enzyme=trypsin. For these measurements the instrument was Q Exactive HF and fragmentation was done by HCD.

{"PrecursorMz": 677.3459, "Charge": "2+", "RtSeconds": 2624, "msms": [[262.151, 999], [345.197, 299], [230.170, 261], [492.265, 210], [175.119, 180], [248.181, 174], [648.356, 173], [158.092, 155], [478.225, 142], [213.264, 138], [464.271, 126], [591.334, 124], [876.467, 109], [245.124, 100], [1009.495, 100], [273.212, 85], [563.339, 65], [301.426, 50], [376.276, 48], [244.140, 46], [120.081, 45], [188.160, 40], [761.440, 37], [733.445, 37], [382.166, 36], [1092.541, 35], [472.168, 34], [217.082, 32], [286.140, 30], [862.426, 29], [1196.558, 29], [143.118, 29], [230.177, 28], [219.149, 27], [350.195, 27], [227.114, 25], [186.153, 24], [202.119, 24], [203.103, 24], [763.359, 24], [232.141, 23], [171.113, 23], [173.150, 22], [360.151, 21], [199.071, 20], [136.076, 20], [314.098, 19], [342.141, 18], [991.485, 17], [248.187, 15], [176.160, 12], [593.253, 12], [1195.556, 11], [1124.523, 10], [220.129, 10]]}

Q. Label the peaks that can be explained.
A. 175.119: y1; 262.151: y2; 478.225: y4; 593.253: y5; 763.359: y7; 862.426: y8; 1009.495: y9; 345.197: b1; 492.265: b2; 591.334: b3; 648.356: b4; 761.440: b5; 876.467: b6; 1092.541: b8; 158.092: y1-NH3; 244.140: y2-H2O; 245.124: y2-NH3; 360.151: y3-NH3; 991.485: y9-H2O; 464.271: a2; 563.339: a3; 733.445: a5; 143.118: internal GL-CO; 171.113: internal GL; 199.071: internal DT-H2O; 217.082: internal DT; 286.140: internal GLD; 120.081: immonium F; 230.170: tag ion

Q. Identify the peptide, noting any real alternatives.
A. (tmt)-DFVGLDTDSR
How sure: 0.99

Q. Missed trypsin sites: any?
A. No missed sites.